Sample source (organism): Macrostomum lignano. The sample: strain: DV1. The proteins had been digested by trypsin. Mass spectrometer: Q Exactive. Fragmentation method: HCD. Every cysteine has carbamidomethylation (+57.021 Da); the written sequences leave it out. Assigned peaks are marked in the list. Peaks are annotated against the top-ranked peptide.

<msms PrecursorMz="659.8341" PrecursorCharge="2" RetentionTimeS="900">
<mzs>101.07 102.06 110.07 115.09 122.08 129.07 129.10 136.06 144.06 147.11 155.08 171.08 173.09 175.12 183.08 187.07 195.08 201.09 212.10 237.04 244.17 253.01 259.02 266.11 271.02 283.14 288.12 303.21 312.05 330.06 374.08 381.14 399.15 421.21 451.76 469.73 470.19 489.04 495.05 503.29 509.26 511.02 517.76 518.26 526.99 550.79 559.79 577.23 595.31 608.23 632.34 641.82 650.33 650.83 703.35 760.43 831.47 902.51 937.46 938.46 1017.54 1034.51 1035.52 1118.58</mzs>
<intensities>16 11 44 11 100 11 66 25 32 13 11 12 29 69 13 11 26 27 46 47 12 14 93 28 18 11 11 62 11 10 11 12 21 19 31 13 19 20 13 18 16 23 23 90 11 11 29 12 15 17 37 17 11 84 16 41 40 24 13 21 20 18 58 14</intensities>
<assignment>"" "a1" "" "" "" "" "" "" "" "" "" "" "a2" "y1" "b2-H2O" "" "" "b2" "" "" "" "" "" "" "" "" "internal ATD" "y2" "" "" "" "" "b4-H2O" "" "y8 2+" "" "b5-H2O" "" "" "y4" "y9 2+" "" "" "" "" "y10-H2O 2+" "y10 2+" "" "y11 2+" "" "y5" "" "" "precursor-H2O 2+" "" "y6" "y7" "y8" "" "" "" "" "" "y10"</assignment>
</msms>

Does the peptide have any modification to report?
No reportable modification.

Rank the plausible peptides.
1. EATDAAKEAEKR: 0.99

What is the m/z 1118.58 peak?
m/z 1118.58 is due to y10, that is, the last 10 residues (TDAAKEAEKR), charge 1+.